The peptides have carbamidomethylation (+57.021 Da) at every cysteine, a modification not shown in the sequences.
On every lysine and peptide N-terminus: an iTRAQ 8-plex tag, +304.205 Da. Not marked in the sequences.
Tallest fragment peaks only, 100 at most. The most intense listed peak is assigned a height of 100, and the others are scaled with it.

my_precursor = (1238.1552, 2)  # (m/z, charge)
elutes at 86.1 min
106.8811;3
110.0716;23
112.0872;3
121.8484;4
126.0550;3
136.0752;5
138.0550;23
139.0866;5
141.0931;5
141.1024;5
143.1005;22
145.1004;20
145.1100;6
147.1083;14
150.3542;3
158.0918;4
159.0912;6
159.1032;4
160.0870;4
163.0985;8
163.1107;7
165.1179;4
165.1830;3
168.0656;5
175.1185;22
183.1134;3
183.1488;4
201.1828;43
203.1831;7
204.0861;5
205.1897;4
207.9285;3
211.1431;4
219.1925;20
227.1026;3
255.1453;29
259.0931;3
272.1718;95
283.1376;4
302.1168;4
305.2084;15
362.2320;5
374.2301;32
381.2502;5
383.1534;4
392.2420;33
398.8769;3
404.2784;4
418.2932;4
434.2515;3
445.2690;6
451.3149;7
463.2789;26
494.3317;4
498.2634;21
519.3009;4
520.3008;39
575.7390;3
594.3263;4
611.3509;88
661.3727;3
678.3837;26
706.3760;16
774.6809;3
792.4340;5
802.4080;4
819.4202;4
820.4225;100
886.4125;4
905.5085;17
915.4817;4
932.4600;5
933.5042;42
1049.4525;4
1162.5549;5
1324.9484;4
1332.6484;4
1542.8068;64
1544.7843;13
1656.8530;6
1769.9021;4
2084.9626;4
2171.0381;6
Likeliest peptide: SAGWNIPIGLLYCDLPEPR
Estimated confidence: 0.99
PTMs: only the fixed ones
Share of listed intensity explained: 65%
Backbone bonds with an ion: 14 of 18
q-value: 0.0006
Protein match: Serotransferrin (TF, P02787)
Protein positions: 144-162
Organism: Homo sapiens
Observed mass: 2474.296 Da
Labelled peaks:
- 112.0872: imm(R-17)
- 136.0752: imm(Y)
- 158.0918: y1-17
- 159.0912: imm(W)
- 175.1185: y1
- 183.1488: internal IP-28
- 211.1431: internal IP
- 227.1026: internal PE
- 255.1453: y2-17
- 272.1718: y2
- 305.2084: whole tag
- 381.2502: internal IPIG
- 392.2420: b1
- 445.2690: b2-18
- 463.2789: b2
- 494.3317: internal PIGLL
- 498.2634: y4
- 520.3008: b3
- 594.3263: y5-17
- 611.3509: y5
- 678.3837: a4
- 706.3760: b4
- 802.4080: b5-18
- 819.4202: y14-18(2+)
- 820.4225: b5
- 886.4125: y7
- 905.5085: a6
- 915.4817: b6-18
- 933.5042: b6
- 1049.4525: y8
- 1162.5549: y9
- 1332.6484: y11
- 1542.8068: y13
- 1769.9021: y15

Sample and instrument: Taxon: Homo sapiens. Sample details: material: uterosacral ligament connective tissue. Protease: trypsin. For these measurements the instrument was Q Exactive.